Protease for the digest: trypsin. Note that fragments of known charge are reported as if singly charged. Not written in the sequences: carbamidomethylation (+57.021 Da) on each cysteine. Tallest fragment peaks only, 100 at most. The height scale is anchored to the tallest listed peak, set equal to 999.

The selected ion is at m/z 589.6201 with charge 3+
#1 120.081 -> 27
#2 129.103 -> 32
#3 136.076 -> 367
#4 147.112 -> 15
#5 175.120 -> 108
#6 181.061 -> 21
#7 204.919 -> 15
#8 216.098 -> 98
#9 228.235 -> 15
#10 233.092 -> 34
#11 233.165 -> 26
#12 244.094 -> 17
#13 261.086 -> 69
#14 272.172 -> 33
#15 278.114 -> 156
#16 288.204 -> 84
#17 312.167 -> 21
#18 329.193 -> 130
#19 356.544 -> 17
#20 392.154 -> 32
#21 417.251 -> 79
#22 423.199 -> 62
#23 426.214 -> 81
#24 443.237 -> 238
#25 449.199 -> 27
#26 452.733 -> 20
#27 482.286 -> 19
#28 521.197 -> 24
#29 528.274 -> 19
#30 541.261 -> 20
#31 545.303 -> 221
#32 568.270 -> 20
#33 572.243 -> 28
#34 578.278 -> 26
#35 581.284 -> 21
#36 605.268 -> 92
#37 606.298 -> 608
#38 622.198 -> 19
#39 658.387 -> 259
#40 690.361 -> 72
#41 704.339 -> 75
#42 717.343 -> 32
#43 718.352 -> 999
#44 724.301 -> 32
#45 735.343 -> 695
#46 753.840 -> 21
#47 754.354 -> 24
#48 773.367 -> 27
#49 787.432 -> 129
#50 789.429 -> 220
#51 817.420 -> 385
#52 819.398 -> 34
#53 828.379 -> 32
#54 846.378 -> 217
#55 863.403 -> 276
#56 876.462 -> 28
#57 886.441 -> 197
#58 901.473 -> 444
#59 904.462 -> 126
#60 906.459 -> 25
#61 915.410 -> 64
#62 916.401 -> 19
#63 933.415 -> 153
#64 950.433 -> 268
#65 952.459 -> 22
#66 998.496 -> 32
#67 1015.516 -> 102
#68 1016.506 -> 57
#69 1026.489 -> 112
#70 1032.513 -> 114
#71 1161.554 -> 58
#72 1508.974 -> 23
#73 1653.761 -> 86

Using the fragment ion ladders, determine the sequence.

Since the precursor at m/z 589.6201 has charge 3+, its neutral mass is 1765.838 Da.

Take water plus a proton (19.018) as the start and read the y series from the C-terminus:
y1 175.120: +156.102 = R
y2 272.172: +97.052 = P
y3 329.193: +57.021 = G
y4 443.237: +114.044 = N
y5 606.298: +163.061 = Y
y6 735.343: +129.045 = E
y7 863.403: +128.060 = Q
y8 950.433: +87.030 = S
y? 1653.761: +703.328 = a gap, left open
From the end of the y ladder to the whole peptide (MH+): 113.08 = L/I

The b-ion series, read from the N-terminus, with a start of 1.007 (one proton):
b? 718.352: +717.345 = a gap, left open
b? 817.420: +99.068 = V
b? 904.462: +87.042 = S
b? 1032.513: +128.051 = Q
b? 1161.554: +129.041 = E

The complement of y 1653.761 lies 604.26 from b 718.352: a gap, left open

Result: L(604.26 Da)VSQEYNGPR, incomplete where a mass is shown. L is written for L/I.

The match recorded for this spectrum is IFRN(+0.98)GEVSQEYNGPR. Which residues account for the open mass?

FRN(+0.98)GE accounts for the 604.26 gap (calc. 604.261).
Peptide mass: 1765.838 Da (calculated).

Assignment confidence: probable, 95%
Ions assigned: 120.08 -> imm. F, 136.08 -> imm. Y, 175.12 -> y1, 216.10 -> int SQ, 233.17 -> a2, 272.17 -> y2, 278.11 -> int YN, 312.17 -> y3-17, 329.19 -> y3, 423.20 -> y7-18(2+), 426.21 -> y4-17, 443.24 -> y4, 452.73 -> b8(2+), 581.28 -> b10(2+), 606.30 -> y5, 690.36 -> a6, 718.35 -> b6, 735.34 -> y6, 789.43 -> a7, 817.42 -> b7, 846.38 -> y7-17, 863.40 -> y7, 876.46 -> a8, 886.44 -> b8-18, 904.46 -> b8, 933.42 -> y8-17, 950.43 -> y8, 1032.51 -> b9, 1161.55 -> b10, 1653.76 -> y14